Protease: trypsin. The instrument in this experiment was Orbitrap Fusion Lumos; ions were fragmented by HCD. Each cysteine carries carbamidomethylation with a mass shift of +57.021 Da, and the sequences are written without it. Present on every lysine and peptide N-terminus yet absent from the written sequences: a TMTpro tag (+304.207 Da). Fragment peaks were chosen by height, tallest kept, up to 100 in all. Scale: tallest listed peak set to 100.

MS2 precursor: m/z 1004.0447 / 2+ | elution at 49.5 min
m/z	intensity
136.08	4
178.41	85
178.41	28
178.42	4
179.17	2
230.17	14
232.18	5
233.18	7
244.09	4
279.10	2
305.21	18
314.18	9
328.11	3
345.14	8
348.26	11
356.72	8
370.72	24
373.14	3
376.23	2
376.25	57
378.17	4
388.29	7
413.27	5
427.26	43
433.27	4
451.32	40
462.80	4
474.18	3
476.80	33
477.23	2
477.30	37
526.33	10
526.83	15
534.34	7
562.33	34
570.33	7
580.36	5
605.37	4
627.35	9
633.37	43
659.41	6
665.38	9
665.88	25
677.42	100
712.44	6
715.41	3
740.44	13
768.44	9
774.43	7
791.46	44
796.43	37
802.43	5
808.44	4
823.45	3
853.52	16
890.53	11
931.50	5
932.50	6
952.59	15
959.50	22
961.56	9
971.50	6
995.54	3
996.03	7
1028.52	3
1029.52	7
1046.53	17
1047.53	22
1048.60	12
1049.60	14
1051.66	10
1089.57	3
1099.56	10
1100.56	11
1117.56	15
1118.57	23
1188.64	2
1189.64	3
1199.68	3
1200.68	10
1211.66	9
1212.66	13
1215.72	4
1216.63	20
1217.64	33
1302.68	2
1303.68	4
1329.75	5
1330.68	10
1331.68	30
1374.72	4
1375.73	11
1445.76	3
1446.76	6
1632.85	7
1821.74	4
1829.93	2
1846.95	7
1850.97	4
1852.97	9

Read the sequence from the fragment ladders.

The 2+ precursor ion, m/z 1004.0447, has neutral mass 2006.075 Da.

With water plus a proton (19.018) as the starting point, the y ladder from the C-terminus reads:
y1 451.32: +432.30 = K(+304.21)
y2 580.36: +129.04 = E
y3 677.42: +97.06 = P
y4 791.46: +114.04 = N
y5 890.53: +99.07 = V
y6 961.56: +71.03 = A
y7 1048.60: +87.04 = S
y8 1211.66: +163.06 = Y
y9 1374.72: +163.06 = Y
y10 1445.76: +71.04 = A
Mass difference, last y ion to MH+: 561.32 = tentatively A + W, or E + Q, after taking off the terminal +304.21, order unknown

The b ladder begins at 1.007 (a proton) and is read from the N-terminus:
b1 376.25: +375.24 = A with the terminal +304.21
b2 562.33: +186.08 = W
b3 633.37: +71.04 = A
b4 796.43: +163.06 = Y
b5 959.50: +163.07 = Y
b6 1046.53: +87.03 = S
b7 1117.56: +71.03 = A
b8 1216.63: +99.07 = V
b9 1330.68: +114.05 = N
The gap from the last b ion to the whole peptide (MH+, less water) is 658.39, which corresponds to an unassigned stretch

The peptide matched here is AWAYYSAVNPEK; its mass is calculated as 2006.076 Da.

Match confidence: confident
Peak assignments:
immonium Y 136.08
cleaved tag 305.21
a1 348.26
b1 376.25
y1 451.32
a2 534.34
b2 562.33
y2 580.36
a3 605.37
b3 633.37
y3-H2O 659.41
y3 677.42
a4 768.44
y4-NH3 774.43
y4 791.46
b4 796.43
y5 890.53
a5 931.50
b5 959.50
y6 961.56
b6-H2O 1028.52
b6 1046.53
b6 isotope 1047.53
y7 1048.60
y7 isotope 1049.60
a7 1089.57
b7-H2O 1099.56
b7-H2O isotope 1100.56
b7 1117.56
a8 1188.64
y8 1211.66
y8 isotope 1212.66
b8 1216.63
a9 1302.68
b9 1330.68
y9 1374.72
y10 1445.76
y10 isotope 1446.76